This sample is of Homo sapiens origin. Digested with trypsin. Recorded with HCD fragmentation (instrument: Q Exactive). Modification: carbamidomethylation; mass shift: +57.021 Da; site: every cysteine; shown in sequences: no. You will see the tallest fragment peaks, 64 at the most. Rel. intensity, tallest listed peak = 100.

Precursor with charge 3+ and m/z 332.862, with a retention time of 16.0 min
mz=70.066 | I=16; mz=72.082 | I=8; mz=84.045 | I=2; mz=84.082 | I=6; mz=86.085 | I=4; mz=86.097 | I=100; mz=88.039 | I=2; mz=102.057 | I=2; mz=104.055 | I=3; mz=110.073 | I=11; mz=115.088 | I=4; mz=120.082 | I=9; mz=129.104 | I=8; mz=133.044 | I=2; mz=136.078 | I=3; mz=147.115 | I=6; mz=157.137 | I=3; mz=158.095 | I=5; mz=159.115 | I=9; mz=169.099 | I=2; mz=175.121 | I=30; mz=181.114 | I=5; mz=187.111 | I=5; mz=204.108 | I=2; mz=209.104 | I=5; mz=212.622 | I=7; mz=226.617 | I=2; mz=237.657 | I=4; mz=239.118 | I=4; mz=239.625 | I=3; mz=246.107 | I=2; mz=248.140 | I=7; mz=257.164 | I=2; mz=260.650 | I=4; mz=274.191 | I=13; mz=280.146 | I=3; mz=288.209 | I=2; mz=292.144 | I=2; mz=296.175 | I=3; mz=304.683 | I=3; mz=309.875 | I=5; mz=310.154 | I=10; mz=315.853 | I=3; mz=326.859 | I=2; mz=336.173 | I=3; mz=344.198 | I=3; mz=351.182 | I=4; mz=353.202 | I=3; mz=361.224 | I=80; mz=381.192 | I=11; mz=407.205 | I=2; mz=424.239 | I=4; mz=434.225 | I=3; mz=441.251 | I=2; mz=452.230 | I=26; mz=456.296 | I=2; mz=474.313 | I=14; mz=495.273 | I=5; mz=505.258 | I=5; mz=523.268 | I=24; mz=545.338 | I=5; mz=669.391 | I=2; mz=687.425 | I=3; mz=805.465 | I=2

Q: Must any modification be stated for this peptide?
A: No modification to report.

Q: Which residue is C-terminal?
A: Arginine (R).

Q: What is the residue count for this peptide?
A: It has 10 residues.

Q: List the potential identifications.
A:
1) ATHAAALSVR [0.99]

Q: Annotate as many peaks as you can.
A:
175.121: y1
274.191: y2
361.224: y3
181.114: y3^2
474.313: y4
237.657: y4^2
545.338: y5
687.425: y7
310.154: b3
381.192: b4
452.230: b5
226.617: b5^2
523.268: b6
158.095: y1-17
257.164: y2-17
344.198: y3-17
456.296: y4-18
292.144: b3-18
434.225: b5-18
505.258: b6-18
495.273: a6
326.859: p-18^3
159.115: internal SV-28
169.099: internal SV-18
187.111: internal SV
209.104: internal HA
239.118: internal TH
280.146: internal HAA
351.182: internal HAAA
72.082: immonium V
86.097: immonium L/I
110.073: immonium H

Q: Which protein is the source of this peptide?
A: Splicing factor, proline- and glutamine-rich (SFPQ, P23246), residues 367 to 376.

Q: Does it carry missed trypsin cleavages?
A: Missed cleavages: none.